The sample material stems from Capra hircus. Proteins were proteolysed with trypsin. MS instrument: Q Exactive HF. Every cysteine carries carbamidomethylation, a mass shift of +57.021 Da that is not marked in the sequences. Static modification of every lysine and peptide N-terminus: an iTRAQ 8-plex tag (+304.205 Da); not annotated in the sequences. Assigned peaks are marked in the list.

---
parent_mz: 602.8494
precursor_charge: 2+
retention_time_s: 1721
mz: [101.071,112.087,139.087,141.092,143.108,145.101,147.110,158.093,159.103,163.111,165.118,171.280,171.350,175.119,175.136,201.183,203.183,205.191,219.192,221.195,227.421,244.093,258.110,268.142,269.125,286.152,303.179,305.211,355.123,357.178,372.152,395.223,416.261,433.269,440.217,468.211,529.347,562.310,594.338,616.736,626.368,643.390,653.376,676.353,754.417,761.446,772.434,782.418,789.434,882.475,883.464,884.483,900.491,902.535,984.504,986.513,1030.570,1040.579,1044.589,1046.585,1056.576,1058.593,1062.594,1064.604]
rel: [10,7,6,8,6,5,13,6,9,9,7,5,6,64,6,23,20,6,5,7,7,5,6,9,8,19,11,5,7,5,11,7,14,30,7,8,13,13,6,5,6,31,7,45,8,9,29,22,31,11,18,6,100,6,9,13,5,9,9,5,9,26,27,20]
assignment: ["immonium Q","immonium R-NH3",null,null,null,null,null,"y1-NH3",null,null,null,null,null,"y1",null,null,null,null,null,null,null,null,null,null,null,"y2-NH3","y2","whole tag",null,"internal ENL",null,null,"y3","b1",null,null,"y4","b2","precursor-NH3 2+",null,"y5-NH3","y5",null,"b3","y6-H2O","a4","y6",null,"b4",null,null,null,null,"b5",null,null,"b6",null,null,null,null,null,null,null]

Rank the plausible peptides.
QENLLQR
ID confidence: 99%
Also possible: none